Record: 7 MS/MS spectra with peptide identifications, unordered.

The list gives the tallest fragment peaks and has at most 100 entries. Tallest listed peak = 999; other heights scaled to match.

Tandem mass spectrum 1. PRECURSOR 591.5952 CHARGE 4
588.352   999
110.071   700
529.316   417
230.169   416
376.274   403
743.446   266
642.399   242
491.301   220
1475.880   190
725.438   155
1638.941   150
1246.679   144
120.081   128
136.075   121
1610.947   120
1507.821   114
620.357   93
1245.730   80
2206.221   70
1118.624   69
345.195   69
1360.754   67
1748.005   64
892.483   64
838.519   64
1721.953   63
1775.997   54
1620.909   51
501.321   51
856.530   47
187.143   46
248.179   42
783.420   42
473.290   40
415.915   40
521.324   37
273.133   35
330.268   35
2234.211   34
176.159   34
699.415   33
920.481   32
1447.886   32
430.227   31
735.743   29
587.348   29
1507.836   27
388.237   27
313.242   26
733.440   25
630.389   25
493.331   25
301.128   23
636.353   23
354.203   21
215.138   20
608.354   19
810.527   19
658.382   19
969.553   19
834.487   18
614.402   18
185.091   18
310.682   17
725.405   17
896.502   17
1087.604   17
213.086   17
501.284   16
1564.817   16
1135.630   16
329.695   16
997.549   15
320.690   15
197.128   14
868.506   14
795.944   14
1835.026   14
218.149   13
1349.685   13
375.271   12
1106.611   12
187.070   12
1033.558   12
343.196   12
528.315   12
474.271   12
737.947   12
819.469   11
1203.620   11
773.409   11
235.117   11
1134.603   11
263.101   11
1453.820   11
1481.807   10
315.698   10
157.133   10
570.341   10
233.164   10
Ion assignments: 376.274 = y1 +K(+229.16) | 491.301 = y2 +D | 588.352 = y3 +P | 725.405 = y4 +H | 1245.730 = y6 +K(+229.16)Y | 415.915 = y6+++ | 1360.754 = y7 +D | 1507.836 = y8 +F | 1620.909 = y9 +I | 1721.953 = y10 +T | 1835.026 = y11 +I | 345.195 = b1 +(+229.16)-D | 529.316 = b3 +AL | 642.399 = b4 +I | 743.446 = b5 +T | 856.530 = b6 +I | 1118.624 = b8 +FD | 1475.880 = b9 +K(+229.16) | 1638.941 = b10 +Y | 1775.997 = b11 +H | 473.290 = y2-H2O | 474.271 = y2-NH3 | 570.341 = y3-H2O | 354.203 = y4-H2O++ | 725.438 = b5-H2O | 838.519 = b6-H2O | 388.237 = a2 | 501.321 = a3 | 614.402 = a4 | 1447.886 = a9 | 1610.947 = a10 | 1748.005 = a11 | 185.091 = internal-PD-CO | 187.143 = internal-IT-CO | 197.128 = internal-IT-H2O | 213.086 = internal-PD | 215.138 = internal-IT | 235.117 = internal-HP | 263.101 = internal-FD | 273.133 = internal-YH-CO | 301.128 = internal-YH | 493.331 = internal-K(+229.16)Y-CO | 521.324 = internal-K(+229.16)Y | 620.357 = internal-FDK(+229.16) | 636.353 = internal-DK(+229.16)Y | 658.382 = internal-K(+229.16)YH | 733.440 = internal-IFDK(+229.16) | 773.409 = internal-DK(+229.16)YH | 783.420 = internal-FDK(+229.16)Y | 110.071 = Imm-H | 120.081 = Imm-F | 136.075 = Imm-Y | 230.169 = cleaved tag
Proposed sequence: (+229.16)-DALITIFDK(+229.16)YHPDK(+229.16) (0.99)
Modified residues: a TMT 6/10/11-plex tag on the N-terminus, a TMT 6/10/11-plex tag on K9 and a TMT 6/10/11-plex tag on K14
Error: +0.5 ppm
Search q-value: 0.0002
Protein match: VWFA domain-containing protein (NEMVEDRAFT_v1g207953, A7S7E3)
Protein positions: 3343-3356

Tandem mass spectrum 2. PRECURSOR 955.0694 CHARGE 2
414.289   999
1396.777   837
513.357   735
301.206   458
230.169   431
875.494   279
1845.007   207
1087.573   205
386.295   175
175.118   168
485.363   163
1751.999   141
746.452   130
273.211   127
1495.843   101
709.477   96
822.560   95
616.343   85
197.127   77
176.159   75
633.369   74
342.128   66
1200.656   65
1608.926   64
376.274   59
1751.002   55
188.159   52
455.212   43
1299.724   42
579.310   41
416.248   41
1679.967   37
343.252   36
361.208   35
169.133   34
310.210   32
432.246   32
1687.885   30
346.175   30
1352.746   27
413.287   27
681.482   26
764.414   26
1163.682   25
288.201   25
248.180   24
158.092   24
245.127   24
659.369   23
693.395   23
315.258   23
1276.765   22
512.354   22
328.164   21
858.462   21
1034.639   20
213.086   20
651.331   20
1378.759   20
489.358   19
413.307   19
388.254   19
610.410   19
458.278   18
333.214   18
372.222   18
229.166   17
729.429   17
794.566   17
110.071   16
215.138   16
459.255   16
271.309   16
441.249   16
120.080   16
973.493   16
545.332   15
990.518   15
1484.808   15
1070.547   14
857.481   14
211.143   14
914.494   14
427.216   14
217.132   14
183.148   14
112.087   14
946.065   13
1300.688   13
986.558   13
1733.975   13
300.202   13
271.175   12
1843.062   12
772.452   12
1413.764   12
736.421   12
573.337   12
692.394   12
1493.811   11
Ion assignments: 175.118 = y1 +R | 288.201 = y2 +L | 633.369 = y5 +PFT | 746.452 = y6 +L | 875.494 = y7 +E | 990.518 = y8 +D | 1087.573 = y9 +P | 1200.656 = y10 +L | 1299.724 = y11 +V | 1396.777 = y12 +P | 1495.843 = y13 +V | 1608.926 = y14 +L | 301.206 = b1 +(+229.16)-A | 414.289 = b2 +L | 513.357 = b3 +V | 610.410 = b4 +P | 709.477 = b5 +V | 822.560 = b6 +L | 1034.639 = b8 +PD | 1163.682 = b9 +E | 1276.765 = b10 +L | 158.092 = y1-NH3 | 271.175 = y2-NH3 | 372.222 = y3-NH3 | 616.343 = y5-NH3 | 729.429 = y6-NH3 | 857.481 = y7-H2O | 858.462 = y7-NH3 | 973.493 = y8-NH3 | 1070.547 = y9-NH3 | 1378.759 = y12-H2O | 273.211 = a1 | 386.295 = a2 | 485.363 = a3 | 681.482 = a5 | 794.566 = a6 | 946.065 = p-H2O++ | 169.133 = internal-VP-CO | 183.148 = internal-LP-CO | 197.127 = internal-VP | 211.143 = internal-LP | 213.086 = internal-PD | 215.138 = internal-TL | 217.132 = internal-PF-CO | 245.127 = internal-PF | 310.210 = internal-LVP | 328.164 = internal-PFT-H2O | 342.128 = internal-PDE | 346.175 = internal-PFT | 455.212 = internal-LPDE | 459.255 = internal-LPFT | 651.331 = internal-PVLPDE | 112.087 = Imm-R-NH3 | 120.080 = Imm-F | 230.169 = cleaved tag
Proposed sequence: (+229.16)-ALVPVLPDELPFTLR (0.99)
Modified residues: a TMT 6/10/11-plex tag on the N-terminus
Error: -2.3 ppm
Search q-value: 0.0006
Protein match: polyribonucleotide nucleotidyltransferase (NEMVEDRAFT_v1g30443, A7RP27)
Protein positions: 405-419

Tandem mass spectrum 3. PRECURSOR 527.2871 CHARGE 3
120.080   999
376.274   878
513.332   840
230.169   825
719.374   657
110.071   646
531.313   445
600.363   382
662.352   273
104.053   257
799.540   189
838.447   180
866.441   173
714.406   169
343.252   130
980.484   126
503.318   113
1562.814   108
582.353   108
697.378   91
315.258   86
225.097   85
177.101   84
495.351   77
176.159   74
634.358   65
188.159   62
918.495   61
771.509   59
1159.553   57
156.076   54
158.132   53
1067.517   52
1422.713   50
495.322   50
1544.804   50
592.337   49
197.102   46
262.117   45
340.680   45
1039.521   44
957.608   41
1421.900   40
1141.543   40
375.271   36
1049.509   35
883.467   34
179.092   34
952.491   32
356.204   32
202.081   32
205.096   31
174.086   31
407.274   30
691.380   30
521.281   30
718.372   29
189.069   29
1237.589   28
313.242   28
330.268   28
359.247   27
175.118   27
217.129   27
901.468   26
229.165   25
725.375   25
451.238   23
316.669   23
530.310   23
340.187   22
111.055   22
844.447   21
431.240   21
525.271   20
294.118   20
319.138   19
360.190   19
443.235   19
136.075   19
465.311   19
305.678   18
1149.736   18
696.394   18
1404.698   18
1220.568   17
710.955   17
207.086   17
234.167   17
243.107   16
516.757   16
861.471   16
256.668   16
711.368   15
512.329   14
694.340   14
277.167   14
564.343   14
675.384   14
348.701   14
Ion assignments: 376.274 = y1 +K(+229.16) | 513.332 = y2 +H | 600.363 = y3 +S | 714.406 = y4 +N | 861.471 = y5 +F | 431.240 = y5++ | 918.495 = y6 +G | 525.271 = y7++ +M | 1237.589 = y9 +GM | 343.252 = b1 +(+229.16)-I | 531.313 = b3 +GM | 662.352 = b4 +M | 719.374 = b5 +G | 866.441 = b6 +F | 980.484 = b7 +N | 1067.517 = b8 +S | 359.247 = y1-NH3 | 495.322 = y2-H2O | 582.353 = y3-H2O | 696.394 = y4-H2O | 697.378 = y4-NH3 | 348.701 = y4-H2O++ | 844.447 = y5-NH3 | 901.468 = y6-NH3 | 451.238 = y6-NH3++ | 516.757 = y7-NH3++ | 1220.568 = y9-NH3 | 1049.509 = b8-H2O | 315.258 = a1 | 503.318 = a3 | 634.358 = a4 | 691.380 = a5 | 838.447 = a6 | 952.491 = a7 | 1039.521 = a8 | 521.281 = p-H2O+++ | 174.086 = internal-NS-CO | 177.101 = internal-GF-CO | 189.069 = internal-GM | 197.102 = internal-SH-CO | 202.081 = internal-NS | 205.096 = internal-GF | 207.086 = internal-SH-H2O | 225.097 = internal-SH | 262.117 = internal-FN | 319.138 = internal-GFN | 104.053 = Imm-M | 110.071 = Imm-H | 120.080 = Imm-F | 230.169 = cleaved tag
Proposed sequence: (+229.16)-IGMMGFNSHK(+229.16) (0.99)
Modified residues: a TMT 6/10/11-plex tag on the N-terminus and a TMT 6/10/11-plex tag on K10
Error: -1.4 ppm
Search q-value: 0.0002
Protein match: Alanine--glyoxylate aminotransferase (NEMVEDRAFT_v1g112567, A7SBV0)
Protein positions: 361-370

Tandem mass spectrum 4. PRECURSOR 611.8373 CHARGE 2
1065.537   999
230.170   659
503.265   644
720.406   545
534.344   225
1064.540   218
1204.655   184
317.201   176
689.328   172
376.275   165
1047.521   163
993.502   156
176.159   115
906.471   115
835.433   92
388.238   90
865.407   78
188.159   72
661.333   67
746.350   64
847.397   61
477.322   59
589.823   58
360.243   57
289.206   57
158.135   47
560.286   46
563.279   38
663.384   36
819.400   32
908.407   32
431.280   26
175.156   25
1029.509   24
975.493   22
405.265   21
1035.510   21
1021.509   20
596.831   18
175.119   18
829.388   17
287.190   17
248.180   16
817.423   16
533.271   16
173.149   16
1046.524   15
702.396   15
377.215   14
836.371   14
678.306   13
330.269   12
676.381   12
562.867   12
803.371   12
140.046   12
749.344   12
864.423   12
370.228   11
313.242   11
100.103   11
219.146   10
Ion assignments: 376.275 = y1 +K(+229.16) | 477.322 = y2 +T | 534.344 = y3 +G | 663.384 = y4 +E | 720.406 = y5 +G | 835.433 = y6 +D | 906.471 = y7 +A | 317.201 = b1 +(+229.16)-S | 388.238 = b2 +A | 503.265 = b3 +D | 560.286 = b4 +G | 689.328 = b5 +E | 746.350 = b6 +G | 847.397 = b7 +T | 702.396 = y5-H2O | 817.423 = y6-H2O | 370.228 = b2-H2O | 829.388 = b7-H2O | 289.206 = a1 | 360.243 = a2 | 661.333 = a5 | 819.400 = a7 | 230.170 = cleaved tag
Proposed sequence: (+229.16)-SADGEGTK(+229.16) (0.99)
Modified residues: a TMT 6/10/11-plex tag on the N-terminus and a TMT 6/10/11-plex tag on K8
Error: -0.5 ppm
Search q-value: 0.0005
Protein match: C-Jun-amino-terminal kinase-interacting protein 4 (NEMVEDRAFT_v1g87399, A7RNC5)
Protein positions: 768-775

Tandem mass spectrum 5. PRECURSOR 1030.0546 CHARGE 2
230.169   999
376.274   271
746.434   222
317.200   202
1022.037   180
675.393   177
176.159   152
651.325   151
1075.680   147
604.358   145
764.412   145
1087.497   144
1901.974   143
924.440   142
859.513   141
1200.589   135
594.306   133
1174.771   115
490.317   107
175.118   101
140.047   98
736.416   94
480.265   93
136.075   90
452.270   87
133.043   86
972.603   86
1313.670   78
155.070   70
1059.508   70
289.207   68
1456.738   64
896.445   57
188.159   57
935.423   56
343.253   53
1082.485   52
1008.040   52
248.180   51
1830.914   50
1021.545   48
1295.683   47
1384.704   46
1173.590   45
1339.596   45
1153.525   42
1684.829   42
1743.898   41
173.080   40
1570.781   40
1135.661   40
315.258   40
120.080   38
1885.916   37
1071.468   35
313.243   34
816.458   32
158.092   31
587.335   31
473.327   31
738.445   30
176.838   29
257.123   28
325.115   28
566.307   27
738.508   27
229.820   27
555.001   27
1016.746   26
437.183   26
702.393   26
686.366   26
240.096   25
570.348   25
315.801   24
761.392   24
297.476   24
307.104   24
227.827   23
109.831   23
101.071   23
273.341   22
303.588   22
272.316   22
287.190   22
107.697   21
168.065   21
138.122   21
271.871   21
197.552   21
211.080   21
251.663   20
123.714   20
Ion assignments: 376.274 = y1 +K(+229.16) | 490.317 = y2 +N | 604.358 = y3 +N | 675.393 = y4 +A | 746.434 = y5 +A | 859.513 = y6 +I | 972.603 = y7 +I | 1135.661 = y8 +Y | 1295.683 = y9 +C(+57.02) | 317.200 = b1 +(+229.16)-S | 480.265 = b2 +Y | 594.306 = b3 +N | 651.325 = b4 +G | 764.412 = b5 +L | 924.440 = b6 +C(+57.02) | 1087.497 = b7 +Y | 1200.589 = b8 +I | 1313.670 = b9 +I | 1384.704 = b10 +A | 587.335 = y3-NH3 | 289.207 = a1 | 452.270 = a2 | 566.307 = a3 | 736.416 = a5 | 896.445 = a6 | 1059.508 = a7 | 1021.545 = p-NH3++ | 257.123 = internal-AAN | 437.183 = internal-LC(+57.02)Y | 133.043 = Imm-C(cam) | 136.075 = Imm-Y | 230.169 = cleaved tag
Proposed sequence: (+229.16)-SYNGLC(+57.02)YIIAANNK(+229.16) (0.99)
Modified residues: a TMT 6/10/11-plex tag on the N-terminus, carbamidomethylation on C6 and a TMT 6/10/11-plex tag on K14
Error: -1.3 ppm
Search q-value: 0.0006
Protein match: C-type lectin domain-containing protein (NEMVEDRAFT_v1g6023, A7RVH3)
Protein positions: 8-21

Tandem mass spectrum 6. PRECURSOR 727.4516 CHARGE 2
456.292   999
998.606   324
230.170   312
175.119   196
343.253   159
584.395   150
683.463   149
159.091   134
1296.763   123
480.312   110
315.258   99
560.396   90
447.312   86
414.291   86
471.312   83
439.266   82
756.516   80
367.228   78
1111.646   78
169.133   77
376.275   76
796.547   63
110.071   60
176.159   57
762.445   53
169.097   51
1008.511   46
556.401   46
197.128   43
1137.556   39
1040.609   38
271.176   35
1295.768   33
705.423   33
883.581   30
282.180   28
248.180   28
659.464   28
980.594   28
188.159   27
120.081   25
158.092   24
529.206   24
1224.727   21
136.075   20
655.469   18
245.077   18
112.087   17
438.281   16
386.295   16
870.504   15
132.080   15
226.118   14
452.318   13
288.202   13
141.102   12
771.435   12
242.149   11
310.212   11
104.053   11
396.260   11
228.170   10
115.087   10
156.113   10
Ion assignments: 175.119 = y1 +R | 288.202 = y2 +L | 456.292 = y4 +PA | 771.435 = y7 +LSD | 870.504 = y8 +V | 1040.609 = y10 +GL | 1111.646 = y11 +A | 343.253 = b1 +(+229.16)-I | 414.291 = b2 +A | 471.312 = b3 +G | 584.395 = b4 +L | 683.463 = b5 +V | 796.547 = b6 +L | 883.581 = b7 +S | 998.606 = b8 +D | 158.092 = y1-NH3 | 271.176 = y2-NH3 | 438.281 = y4-H2O | 439.266 = y4-NH3 | 980.594 = b8-H2O | 315.258 = a1 | 386.295 = a2 | 556.401 = a4 | 655.469 = a5 | 141.102 = internal-PA-CO | 169.097 = internal-PA | 242.149 = internal-AGL | 282.180 = internal-PAL | 112.087 = Imm-R-NH3 | 230.170 = cleaved tag
Proposed sequence: (+229.16)-IAGLVLSDPALR (0.99)
Modified residues: a TMT 6/10/11-plex tag on the N-terminus
Error: +1.3 ppm
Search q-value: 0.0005
Protein match: Aspartate aminotransferase (NEMVEDRAFT_v1g86861, A7RMR5)
Protein positions: 301-312

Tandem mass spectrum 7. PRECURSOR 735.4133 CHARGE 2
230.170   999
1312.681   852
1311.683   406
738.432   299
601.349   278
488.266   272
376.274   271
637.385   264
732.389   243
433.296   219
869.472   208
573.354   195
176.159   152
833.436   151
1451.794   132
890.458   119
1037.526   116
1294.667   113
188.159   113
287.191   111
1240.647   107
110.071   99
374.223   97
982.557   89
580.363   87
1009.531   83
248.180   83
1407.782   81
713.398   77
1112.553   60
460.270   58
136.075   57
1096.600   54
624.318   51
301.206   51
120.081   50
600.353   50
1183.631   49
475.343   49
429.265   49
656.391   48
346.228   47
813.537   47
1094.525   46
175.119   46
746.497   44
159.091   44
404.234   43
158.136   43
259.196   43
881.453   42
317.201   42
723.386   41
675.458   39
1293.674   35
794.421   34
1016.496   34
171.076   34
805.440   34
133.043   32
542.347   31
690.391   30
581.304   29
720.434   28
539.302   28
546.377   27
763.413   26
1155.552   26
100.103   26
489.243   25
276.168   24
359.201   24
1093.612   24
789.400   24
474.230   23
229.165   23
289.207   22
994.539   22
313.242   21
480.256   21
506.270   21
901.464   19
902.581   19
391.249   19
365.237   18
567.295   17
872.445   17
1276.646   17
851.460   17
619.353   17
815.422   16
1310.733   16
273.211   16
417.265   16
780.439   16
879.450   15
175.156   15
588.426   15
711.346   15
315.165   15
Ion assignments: 376.274 = y1 +K(+229.16) | 433.296 = y2 +G | 580.363 = y3 +F | 637.385 = y4 +G | 738.432 = y5 +T | 869.472 = y6 +M | 982.557 = y7 +L | 1096.600 = y8 +N | 1183.631 = y9 +S | 287.191 = b1 +(+229.16)-G | 374.223 = b2 +S | 488.266 = b3 +N | 601.349 = b4 +L | 732.389 = b5 +M | 833.436 = b6 +T | 890.458 = b7 +G | 1037.526 = b8 +F | 851.460 = y6-H2O | 815.422 = b6-H2O | 872.445 = b7-H2O | 259.196 = a1 | 346.228 = a2 | 460.270 = a3 | 573.354 = a4 | 805.440 = a6 | 1009.531 = a8 | 315.165 = internal-SNL | 120.081 = Imm-F | 230.170 = cleaved tag
Proposed sequence: (+229.16)-GSNLMTGFGK(+229.16) (0.99)
Modified residues: a TMT 6/10/11-plex tag on the N-terminus and a TMT 6/10/11-plex tag on K10
Error: +0.5 ppm
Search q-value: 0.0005

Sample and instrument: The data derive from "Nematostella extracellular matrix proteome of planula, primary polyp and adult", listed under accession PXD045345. The sample was obtained from Nematostella vectensis. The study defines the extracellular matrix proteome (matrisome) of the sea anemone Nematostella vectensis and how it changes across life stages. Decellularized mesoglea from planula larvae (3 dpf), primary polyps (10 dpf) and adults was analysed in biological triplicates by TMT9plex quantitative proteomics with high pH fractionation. Mesoglea decellularized with N-lauryl-sarcosinate and water washes; proteins solubilized in 1 M DTT at 90 °C, TCA precipitated, SP3 trypsin digestion, TMT10plex labelling pooled as TMT9plex, offline high pH RP fractionation, LC-MS/MS on Q Exactive. The digesting enzyme was trypsin. Recorded on Q Exactive.